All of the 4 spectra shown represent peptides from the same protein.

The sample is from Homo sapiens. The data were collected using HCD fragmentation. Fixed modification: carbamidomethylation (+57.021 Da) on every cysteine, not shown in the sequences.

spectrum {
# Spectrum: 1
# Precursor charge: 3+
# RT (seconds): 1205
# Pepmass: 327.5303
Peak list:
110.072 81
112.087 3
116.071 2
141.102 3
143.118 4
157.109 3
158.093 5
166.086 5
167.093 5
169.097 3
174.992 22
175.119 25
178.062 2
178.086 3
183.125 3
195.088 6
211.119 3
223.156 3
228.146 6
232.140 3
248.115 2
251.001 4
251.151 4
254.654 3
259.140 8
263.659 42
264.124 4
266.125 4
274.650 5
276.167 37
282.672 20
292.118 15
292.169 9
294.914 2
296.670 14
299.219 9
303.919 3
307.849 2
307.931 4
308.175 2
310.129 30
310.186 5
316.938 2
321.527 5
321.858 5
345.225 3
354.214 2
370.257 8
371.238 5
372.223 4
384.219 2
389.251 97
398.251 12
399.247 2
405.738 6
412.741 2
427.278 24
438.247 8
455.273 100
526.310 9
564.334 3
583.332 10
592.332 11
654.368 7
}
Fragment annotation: imm. H 110.072 | imm. R-NH3 112.087 | y1-H2O+ 157.109 | y1-NH3+ 158.093 | int GH-CO 167.093 | y1+ 175.119 | int GH 195.088 | b2-NH3+ 211.119 | int HL-CO 223.156 | b2+ 228.146 | int HL 251.151 | y4-H2O++ 254.654 | y2-NH3+ 259.140 | y4++ 263.659 | int AGH 266.125 | y2+ 276.167 | y5++ 292.169 | b6++ 296.670 | a3+ 299.219 | int GHL 308.175 | b3-NH3+ 310.186 | precursor-H2O+++ 321.527 | precursor-NH3+++ 321.858 | a4+ 370.257 | y3-H2O+ 371.238 | y3-NH3+ 372.223 | y3+ 389.251 | b4+ 398.251 | y8++ 412.741 | a5+ 427.278 | b5-NH3+ 438.247 | b5+ 455.273 | y4+ 526.310 | a6+ 564.334 | y5+ 583.332 | b6+ 592.332 | y6+ 654.368
Peptide call: RAVAGHLTR
Conf.: firm, 99%

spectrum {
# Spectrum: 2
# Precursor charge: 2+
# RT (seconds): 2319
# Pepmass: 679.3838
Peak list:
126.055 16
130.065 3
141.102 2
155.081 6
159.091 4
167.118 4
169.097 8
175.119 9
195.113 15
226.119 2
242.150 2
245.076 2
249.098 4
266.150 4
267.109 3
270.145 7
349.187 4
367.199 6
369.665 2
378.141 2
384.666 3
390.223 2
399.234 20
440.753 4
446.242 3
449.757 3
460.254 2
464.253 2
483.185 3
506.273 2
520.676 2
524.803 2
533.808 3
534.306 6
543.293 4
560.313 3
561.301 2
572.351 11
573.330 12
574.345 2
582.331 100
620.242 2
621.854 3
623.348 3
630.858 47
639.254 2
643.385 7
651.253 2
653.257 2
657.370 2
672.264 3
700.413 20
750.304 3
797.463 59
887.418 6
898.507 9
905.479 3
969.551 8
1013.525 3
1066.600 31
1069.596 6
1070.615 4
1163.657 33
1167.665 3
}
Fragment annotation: int PA-CO 141.102 | int PG 155.081 | a2+ 167.118 | int PA 169.097 | y1+ 175.119 | b2+ 195.113 | int PGA 226.119 | int GLA 242.150 | int PPA 266.150 | int PAT 270.145 | int PPAT 367.199 | y9++ 399.234 | y10-H2O++ 440.753 | y10++ 449.757 | b5+ 460.254 | int PPPAT 464.253 | y12-H2O++ 524.803 | y12++ 533.808 | b6-H2O+ 543.293 | b6+ 561.301 | y6+ 572.351 | y13-H2O++ 573.330 | y13++ 582.331 | y14-H2O++ 621.854 | y14++ 630.858 | y7+ 643.385 | y8+ 700.413 | y9+ 797.463 | y10+ 898.507 | y11+ 969.551 | b12+ 1013.525 | y12+ 1066.600 | y13+ 1163.657
Peptide call: PPPPATPGAGGLAVR
Conf.: firm, 99%

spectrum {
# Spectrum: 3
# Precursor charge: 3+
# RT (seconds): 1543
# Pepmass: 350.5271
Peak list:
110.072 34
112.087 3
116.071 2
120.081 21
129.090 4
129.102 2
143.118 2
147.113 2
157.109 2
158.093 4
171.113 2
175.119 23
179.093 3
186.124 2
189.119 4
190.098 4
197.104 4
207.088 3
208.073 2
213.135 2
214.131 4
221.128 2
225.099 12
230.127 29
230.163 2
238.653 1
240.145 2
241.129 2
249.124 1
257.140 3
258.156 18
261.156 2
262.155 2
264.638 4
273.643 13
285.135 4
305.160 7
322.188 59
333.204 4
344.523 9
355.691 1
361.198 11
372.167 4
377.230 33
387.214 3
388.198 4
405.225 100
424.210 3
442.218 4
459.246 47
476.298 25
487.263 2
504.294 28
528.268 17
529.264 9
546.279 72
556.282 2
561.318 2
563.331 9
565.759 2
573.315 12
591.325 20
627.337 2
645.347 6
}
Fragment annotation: imm. H 110.072 | imm. R-NH3 112.087 | imm. F 120.081 | y1-H2O+ 157.109 | y1-NH3+ 158.093 | y1+ 175.119 | int SH-CO 197.104 | int SH-H2O 207.088 | int TF-CO 221.128 | int SH 225.099 | y3++ 230.127 | a2+ 230.163 | b2-H2O+ 240.145 | b2-NH3+ 241.129 | int TF 249.124 | int HF-CO 257.140 | b2+ 258.156 | y4-H2O++ 264.638 | y4++ 273.643 | int HF 285.135 | y2-NH3+ 305.160 | y2+ 322.188 | precursor-H2O+++ 344.523 | b6-H2O++ 355.691 | int SHF 372.167 | a3+ 377.230 | b3-H2O+ 387.214 | b3-NH3+ 388.198 | b3+ 405.225 | y3-NH3+ 442.218 | y3+ 459.246 | a4+ 476.298 | b4-NH3+ 487.263 | b4+ 504.294 | y4-H2O+ 528.268 | y4+ 546.279 | a5+ 563.331 | b5-H2O+ 573.315 | b5+ 591.325 | y5-H2O+ 627.337 | y5+ 645.347
Peptide call: RTFVSHFR
Conf.: firm, 99%

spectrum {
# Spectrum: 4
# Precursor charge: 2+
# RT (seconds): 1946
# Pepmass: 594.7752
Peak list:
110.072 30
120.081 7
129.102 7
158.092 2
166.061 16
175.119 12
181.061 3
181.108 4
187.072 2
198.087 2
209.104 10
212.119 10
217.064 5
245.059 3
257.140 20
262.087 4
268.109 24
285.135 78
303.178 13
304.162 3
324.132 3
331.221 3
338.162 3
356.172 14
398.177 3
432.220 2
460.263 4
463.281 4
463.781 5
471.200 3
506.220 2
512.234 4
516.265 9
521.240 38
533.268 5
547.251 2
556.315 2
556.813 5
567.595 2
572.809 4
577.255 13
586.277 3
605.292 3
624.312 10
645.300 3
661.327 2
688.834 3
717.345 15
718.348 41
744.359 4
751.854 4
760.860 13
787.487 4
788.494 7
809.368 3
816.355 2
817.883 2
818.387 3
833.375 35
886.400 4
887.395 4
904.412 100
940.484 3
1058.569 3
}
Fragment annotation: imm. H 110.072 | imm. F 120.081 | y1-NH3+ 158.092 | y1+ 175.119 | int HA-CO 181.108 | int AD 187.072 | int HA 209.104 | a2+ 257.140 | b2+ 285.135 | y2+ 303.178 | int HAD 324.132 | b3-H2O+ 338.162 | b3+ 356.172 | y3+ 432.220 | b4+ 471.200 | y9-H2O++ 512.234 | y9++ 521.240 | y4+ 533.268 | y5+ 661.327 | y6+ 718.348 | y7-NH3+ 816.355 | y7+ 833.375 | y8-H2O+ 886.400 | y8+ 904.412
Peptide call: FHADGQTEQR
Conf.: firm, 99%

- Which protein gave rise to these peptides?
  N-acetylglucosamine-1-phosphodiester alpha-N-acetylglucosaminidase (NAGPA, Q9UK23).

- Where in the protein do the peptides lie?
  PPPPATPGAGGLAVR (65-79), RTFVSHFR (79-86), RAVAGHLTR (88-96), FHADGQTEQR (254-263).

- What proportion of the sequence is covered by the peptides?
  The peptides cover 41 of the 515 residues, i.e. 8%.